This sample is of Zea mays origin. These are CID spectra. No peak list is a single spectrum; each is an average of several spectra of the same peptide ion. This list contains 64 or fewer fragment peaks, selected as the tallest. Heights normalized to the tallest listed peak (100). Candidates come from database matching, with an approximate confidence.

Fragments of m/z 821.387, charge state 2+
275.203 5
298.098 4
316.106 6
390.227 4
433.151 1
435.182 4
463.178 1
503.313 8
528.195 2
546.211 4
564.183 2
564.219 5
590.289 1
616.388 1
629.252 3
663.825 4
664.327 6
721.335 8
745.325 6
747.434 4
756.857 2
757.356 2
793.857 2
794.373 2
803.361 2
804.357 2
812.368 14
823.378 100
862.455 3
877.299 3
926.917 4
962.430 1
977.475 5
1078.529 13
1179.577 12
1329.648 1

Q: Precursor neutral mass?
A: That works out to 1640.759 Da: (m/z − 1.00728) × 2.

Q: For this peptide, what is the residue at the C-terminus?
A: Lysine, symbol K.

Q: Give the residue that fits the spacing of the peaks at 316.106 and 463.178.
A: Here the gap is 147.072, a match for phenylalanine (F) with its residue mass of 147.068.

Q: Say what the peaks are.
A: parent-H2O^2+ at 812.368 | y(9) at 1078.529 | y(10) at 1179.577 | y(4) at 503.313 | y(12)^2+ at 721.335 | b(3) at 316.106 | y(11)^2+ isotope at 664.327 | b(5) at 564.219 | y(8) at 977.475 | y(2) at 275.203 | b(5)-H2O at 546.211 | a(4) at 435.182 | y(6) at 747.434 | y(11)^2+ at 663.825 | b(3)-H2O at 298.098 | y(3) at 390.227 | b(8)-H2O at 877.299 | y(7) at 862.455 | y(13)^2+ isotope at 757.356 | y(13)^2+ at 756.857 | y(10)^2+ at 590.289 | b(4) at 463.178 | int. TTDD at 433.151 | y(5) at 616.388

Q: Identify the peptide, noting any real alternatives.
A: EADFTTDDMILDKK (prob. 99%)

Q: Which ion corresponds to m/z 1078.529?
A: At m/z 1078.529 the ion is y(9), which denotes the last 9 residues (TDDMILDKK), charge 1+.

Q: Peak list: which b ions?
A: b3, b4 and b5.